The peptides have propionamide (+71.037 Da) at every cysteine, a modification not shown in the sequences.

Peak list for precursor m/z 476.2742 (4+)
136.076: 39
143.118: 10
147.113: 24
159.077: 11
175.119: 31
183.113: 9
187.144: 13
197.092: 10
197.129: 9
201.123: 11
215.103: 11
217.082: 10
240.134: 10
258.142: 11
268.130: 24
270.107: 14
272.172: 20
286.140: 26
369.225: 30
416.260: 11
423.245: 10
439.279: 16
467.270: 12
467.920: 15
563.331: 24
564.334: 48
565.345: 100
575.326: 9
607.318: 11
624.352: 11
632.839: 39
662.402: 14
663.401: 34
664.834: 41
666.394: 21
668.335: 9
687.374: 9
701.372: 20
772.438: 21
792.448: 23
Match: RGPKPYSLHLDHIIQK
How sure: high
Modifications: none | Error: +2.2 ppm | Matched intensity: 21% | Bonds covered: 5 of 15 | From protein: Rapamycin-insensitive companion of mTOR (RICTOR, Q6R327) | Taxon: Homo sapiens
Identified fragments: 136.076 Y immonium, 147.113 y1, 258.142 y2-NH3, 439.279 b4, 467.920 b12 3+, 575.326 b10 2+, 632.839 b11 2+, 701.372 b12 2+

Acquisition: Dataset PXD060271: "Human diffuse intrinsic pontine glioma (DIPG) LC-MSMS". The sample material stems from Homo sapiens. The peptides result from digestion with trypsin. Fragmentation: HCD; instrument: Q Exactive HF.